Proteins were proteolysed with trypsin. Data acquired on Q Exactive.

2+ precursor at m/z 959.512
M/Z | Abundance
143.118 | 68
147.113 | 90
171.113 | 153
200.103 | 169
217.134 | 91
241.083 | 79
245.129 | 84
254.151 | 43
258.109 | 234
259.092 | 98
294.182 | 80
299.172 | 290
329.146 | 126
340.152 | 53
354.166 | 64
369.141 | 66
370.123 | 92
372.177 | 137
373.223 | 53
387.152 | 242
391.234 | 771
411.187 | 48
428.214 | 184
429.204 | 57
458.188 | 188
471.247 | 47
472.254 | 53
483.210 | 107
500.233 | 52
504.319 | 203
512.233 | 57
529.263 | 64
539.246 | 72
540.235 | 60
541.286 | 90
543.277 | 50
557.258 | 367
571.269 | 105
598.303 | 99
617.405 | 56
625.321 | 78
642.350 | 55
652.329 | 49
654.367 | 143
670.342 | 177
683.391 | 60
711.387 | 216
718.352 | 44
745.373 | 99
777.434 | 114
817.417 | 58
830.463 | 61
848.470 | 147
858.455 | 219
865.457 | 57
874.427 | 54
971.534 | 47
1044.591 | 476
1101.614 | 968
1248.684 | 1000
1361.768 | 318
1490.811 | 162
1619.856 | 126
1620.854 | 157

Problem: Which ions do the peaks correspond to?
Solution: 1248.684: y11 | 1101.614: y10 | 391.234: y3 | 1044.591: y9 | 557.258: b5 | 1361.768: y12 | 299.172: b3 | 387.152: int QEE | 258.109: int QE | 504.319: y4 | 458.188: int AQEE | 428.214: b4 | 670.342: b6 | 200.103: int AQ | 1490.811: y13 | 1620.854: y14 M+1 | 171.113: b2 | 848.470: y7 | 654.367: int PVAC[Carbamidomethyl]LL | 372.177: int EEI | 1619.856: y14 | 329.146: int AQE | 777.434: y6 | 259.092: int EE | 217.134: int PF-28 | 147.113: y1 | 541.286: int PVAC[Carbamidomethyl]L | 245.129: int PF | 294.182: y2 | 241.083: int EE-18 | 539.246: b5-18 | 143.118: a2 | 369.141: int QEE-18 | 354.166: int EEI-18 | 529.263: a5 | 540.235: b5-17 | 817.417: b7 | 865.457: y15-18(2+) | 617.405: y5 | 642.350: a6 | 874.427: b8 | 373.223: y3-18 | 500.233: int QEEI | 652.329: b6-18 | 411.187: b4-17 | 254.151: int GPV

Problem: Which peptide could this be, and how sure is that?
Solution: VAQEEIFGPVAC[Carbamidomethyl]LLPFK [99%]

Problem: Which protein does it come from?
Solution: 5-carboxymethyl-2-hydroxymuconate semialdehyde dehydrogenase (hpaE, A0A6L9JJ76), residues 378 to 394.

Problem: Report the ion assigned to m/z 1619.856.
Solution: The peak at m/z 1619.856 belongs to y14, i.e. the last 14 residues (EEIFGPVACLLPFK), charge 1+.

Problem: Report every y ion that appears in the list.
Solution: y1, y2, y3, y4, y5, y6, y7, y9, y10, y11, y12, y13 and y14.